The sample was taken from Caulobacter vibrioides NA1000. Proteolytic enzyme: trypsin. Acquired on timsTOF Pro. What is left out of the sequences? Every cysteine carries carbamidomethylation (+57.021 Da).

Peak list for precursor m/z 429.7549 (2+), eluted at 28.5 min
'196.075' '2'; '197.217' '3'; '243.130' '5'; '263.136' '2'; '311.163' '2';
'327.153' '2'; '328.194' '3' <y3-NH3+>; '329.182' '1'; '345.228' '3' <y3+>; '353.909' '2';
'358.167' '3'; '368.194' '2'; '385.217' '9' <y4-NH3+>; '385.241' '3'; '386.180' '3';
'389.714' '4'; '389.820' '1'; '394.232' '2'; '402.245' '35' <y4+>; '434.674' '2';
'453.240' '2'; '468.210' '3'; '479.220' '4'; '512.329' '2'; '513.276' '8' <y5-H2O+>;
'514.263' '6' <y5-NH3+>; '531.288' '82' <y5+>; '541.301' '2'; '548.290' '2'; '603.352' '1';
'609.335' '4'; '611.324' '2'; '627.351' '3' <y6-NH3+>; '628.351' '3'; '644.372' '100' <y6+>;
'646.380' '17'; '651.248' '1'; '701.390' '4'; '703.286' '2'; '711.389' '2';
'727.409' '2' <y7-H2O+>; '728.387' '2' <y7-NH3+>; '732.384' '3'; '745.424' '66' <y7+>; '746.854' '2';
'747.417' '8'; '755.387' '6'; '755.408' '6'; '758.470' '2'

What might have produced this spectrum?
1) LTLEGGLR	confident

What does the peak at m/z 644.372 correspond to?
Ion: y6+. m/z: 644.372. Corresponds to the last 6 residues (LEGGLR), charge 1+.